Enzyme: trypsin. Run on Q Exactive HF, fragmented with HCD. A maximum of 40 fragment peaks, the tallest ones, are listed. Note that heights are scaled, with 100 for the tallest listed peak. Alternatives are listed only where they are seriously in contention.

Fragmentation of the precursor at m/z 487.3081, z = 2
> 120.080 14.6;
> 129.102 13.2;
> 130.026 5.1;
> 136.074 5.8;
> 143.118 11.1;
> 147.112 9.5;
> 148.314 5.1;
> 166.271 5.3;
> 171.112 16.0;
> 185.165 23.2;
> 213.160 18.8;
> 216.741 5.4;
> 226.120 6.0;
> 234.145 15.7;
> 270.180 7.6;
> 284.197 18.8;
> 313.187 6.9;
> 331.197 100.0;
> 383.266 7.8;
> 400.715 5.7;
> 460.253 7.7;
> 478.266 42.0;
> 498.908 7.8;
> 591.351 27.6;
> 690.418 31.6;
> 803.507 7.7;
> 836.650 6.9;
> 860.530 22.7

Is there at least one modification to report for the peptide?
Modifications to report: none.

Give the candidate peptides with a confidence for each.
LGIVIFPSK
Estimated probability: 99%

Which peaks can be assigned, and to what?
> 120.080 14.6 [immonium F];
> 129.102 13.2 [y1-H2O];
> 130.026 5.1 [none];
> 136.074 5.8 [none];
> 143.118 11.1 [a2];
> 147.112 9.5 [y1];
> 148.314 5.1 [none];
> 166.271 5.3 [none];
> 171.112 16.0 [b2];
> 185.165 23.2 [internal IV-CO];
> 213.160 18.8 [internal IV];
> 216.741 5.4 [none];
> 226.120 6.0 [none];
> 234.145 15.7 [y2];
> 270.180 7.6 [internal GIV];
> 284.197 18.8 [b3];
> 313.187 6.9 [y3-H2O];
> 331.197 100.0 [y3];
> 383.266 7.8 [b4];
> 400.715 5.7 [none];
> 460.253 7.7 [y4-H2O];
> 478.266 42.0 [y4];
> 498.908 7.8 [none];
> 591.351 27.6 [y5];
> 690.418 31.6 [y6];
> 803.507 7.7 [y7];
> 836.650 6.9 [none];
> 860.530 22.7 [y8]

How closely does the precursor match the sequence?
By calculation the m/z is 487.3077, which means an error of +0.9 ppm.

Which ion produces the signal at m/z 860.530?
m/z 860.530 = y8; the last 8 residues (GIVIFPSK), charge 1+.

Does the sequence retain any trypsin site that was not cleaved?
Missed cleavages: none.